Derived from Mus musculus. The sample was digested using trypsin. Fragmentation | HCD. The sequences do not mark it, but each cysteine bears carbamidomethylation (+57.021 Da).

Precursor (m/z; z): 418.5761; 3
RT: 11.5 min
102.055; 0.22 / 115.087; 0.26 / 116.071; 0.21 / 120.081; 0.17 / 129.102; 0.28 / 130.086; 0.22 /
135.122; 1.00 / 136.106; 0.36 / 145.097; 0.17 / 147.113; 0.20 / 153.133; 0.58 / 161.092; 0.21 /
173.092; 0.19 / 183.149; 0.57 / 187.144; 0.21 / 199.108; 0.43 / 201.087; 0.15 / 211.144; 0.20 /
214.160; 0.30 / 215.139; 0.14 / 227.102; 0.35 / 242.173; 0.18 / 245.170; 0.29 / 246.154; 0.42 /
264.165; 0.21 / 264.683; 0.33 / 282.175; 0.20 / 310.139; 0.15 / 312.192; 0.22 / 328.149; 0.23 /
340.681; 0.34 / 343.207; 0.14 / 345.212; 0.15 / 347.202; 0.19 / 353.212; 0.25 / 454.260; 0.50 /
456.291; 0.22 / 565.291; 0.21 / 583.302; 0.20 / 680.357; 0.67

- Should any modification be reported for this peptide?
  Yes, the peptide is modified: a heavy SILAC label on K2 and a heavy SILAC label on K11.

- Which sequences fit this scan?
  QK[Label:13C(6)]PITPETAEK[Label:13C(6)] [99%]

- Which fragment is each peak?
  y(1) = 153.133 | y(2) = 282.175 | y(3) = 353.212 | y(4) = 454.260 | y(5) = 583.302 | y(6) = 680.357 | y(6)++ = 340.681 | y(1)-H2O = 135.122 | y(1)-NH3 = 136.106 | y(2)-H2O = 264.165 | y(5)-H2O = 565.291 | b(2)-H2O = 245.170 | b(2)-NH3 = 246.154 | b(3)-NH3 = 343.207 | b(4)-NH3 = 456.291 | TPE-H2O internal = 310.139 | PIT internal = 312.192 | TPE internal = 328.149 | Imm-E = 102.055